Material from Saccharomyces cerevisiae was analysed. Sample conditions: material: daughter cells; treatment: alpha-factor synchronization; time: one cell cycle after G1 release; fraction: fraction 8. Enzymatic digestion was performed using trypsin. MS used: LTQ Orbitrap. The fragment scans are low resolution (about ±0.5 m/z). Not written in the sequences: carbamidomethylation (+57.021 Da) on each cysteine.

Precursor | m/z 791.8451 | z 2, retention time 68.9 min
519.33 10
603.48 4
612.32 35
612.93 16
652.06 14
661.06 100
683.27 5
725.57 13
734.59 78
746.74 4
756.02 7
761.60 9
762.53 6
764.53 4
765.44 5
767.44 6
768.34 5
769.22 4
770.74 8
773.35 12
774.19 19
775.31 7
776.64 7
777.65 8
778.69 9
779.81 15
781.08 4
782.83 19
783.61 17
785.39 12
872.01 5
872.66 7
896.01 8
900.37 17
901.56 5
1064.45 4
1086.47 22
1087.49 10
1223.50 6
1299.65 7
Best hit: DFPHWDHETWGR (confidence 0.99)
Modifications: none
Formula: C73H91N21O20
Precursor error: +0.5 ppm
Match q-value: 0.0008
Source protein: Adenine deaminase (AAH1, P53909)
Order not fixed by the main ion series: H7-E8, T9-R12
Annotated peaks:
519.33 10 y4
603.48 4 ?
612.32 35 y9++
612.93 16 ?
652.06 14 y10-H2O++
661.06 100 y10++
683.27 5 b5
725.57 13 y11-H2O++
734.59 78 y11++
746.74 4 ?
756.02 7 ?
761.60 9 ?
762.53 6 ?
764.53 4 ?
765.44 5 ?
767.44 6 y6-H2O
768.34 5 ?
769.22 4 ?
770.74 8 ?
773.35 12 ?
774.19 19 ?
775.31 7 ?
776.64 7 ?
777.65 8 ?
778.69 9 ?
779.81 15 ?
781.08 4 ?
782.83 19 parent-H2O++
783.61 17 ?
785.39 12 y6
872.01 5 ?
872.66 7 ?
896.01 8 ?
900.37 17 y7
901.56 5 y7 M+1
1064.45 4 b8
1086.47 22 y8
1087.49 10 y8 M+1
1223.50 6 y9
1299.65 7 ?